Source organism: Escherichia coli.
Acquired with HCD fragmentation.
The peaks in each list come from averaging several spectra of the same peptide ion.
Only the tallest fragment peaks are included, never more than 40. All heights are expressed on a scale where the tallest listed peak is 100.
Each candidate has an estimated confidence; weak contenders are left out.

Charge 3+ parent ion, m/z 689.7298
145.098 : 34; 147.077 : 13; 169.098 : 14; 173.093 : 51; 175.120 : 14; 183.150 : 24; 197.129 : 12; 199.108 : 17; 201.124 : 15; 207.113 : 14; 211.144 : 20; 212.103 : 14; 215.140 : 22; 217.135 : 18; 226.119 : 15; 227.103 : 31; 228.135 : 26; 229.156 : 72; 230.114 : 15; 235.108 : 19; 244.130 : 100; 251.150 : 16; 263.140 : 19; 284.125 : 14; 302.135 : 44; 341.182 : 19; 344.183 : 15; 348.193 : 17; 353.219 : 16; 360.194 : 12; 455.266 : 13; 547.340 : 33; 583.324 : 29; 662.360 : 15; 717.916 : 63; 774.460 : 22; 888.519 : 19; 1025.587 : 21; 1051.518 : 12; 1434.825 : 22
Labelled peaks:
- 547.340: y4
- 662.360: y5 +D
- 1025.587: y8 +HLL
- 1434.825: y12
- 717.916: y12++
- 774.460: y13++ +L
- 173.093: b2 +TA
- 244.130: b3 +A
- 226.119: b3-H2O
- 145.098: a2
- 169.098: int. PA
- 183.150: int. LP-CO
- 207.113: int. AY-CO
- 211.144: int. LP
- 235.108: int. AY
- 251.150: int. HL
- 348.193: int. AYL
Peptide call: TAAYLLPALQHLLDFPRK, 90%
Mods: none | Formula: C98H155N25O24 | Calculated monoisotopic mass: 2066.1677 Da | Intensity explained: 51% | Cleavages seen: 7 of 17 | Protein: ATP-dependent RNA helicase SrmB (srmB, P21507) | Taxon: Escherichia coli | Residues whose order the peaks leave open: T1-A2, Y4-L5, P7-Q10, H11-L13, F15-K18